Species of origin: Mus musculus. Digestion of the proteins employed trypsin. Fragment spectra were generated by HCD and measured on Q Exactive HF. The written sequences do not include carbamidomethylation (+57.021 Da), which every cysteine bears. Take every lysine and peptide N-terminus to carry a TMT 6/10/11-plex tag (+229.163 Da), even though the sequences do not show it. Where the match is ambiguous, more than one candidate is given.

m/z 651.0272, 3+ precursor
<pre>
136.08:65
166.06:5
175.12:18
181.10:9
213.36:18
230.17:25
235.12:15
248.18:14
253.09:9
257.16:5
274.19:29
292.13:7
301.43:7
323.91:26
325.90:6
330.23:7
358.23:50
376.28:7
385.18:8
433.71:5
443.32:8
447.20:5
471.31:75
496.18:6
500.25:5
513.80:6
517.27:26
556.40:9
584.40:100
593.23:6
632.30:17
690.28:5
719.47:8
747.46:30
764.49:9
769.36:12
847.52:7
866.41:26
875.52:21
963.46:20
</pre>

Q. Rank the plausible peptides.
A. QLLYQLPPHDNEVR
Match confidence: near certain

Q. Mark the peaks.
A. Y immonium at 136.08 | y1 at 175.12 | whole tag at 230.17 | internal PH at 235.12 | internal HD at 253.09 | y2-NH3 at 257.16 | y2 at 274.19 | internal YQ at 292.13 | a1 at 330.23 | b1 at 358.23 | y6²⁺ at 385.18 | y7²⁺ at 433.71 | a2 at 443.32 | internal PPHD at 447.20 | b2 at 471.31 | internal HDNE at 496.18 | y4-NH3 at 500.25 | y4 at 517.27 | a3 at 556.40 | b3 at 584.40 | internal PHDNE at 593.23 | y5 at 632.30 | internal PPHDNE at 690.28 | a4 at 719.47 | b4 at 747.46 | y6 at 769.36 | a5 at 847.52 | y7 at 866.41 | b5 at 875.52 | y8 at 963.46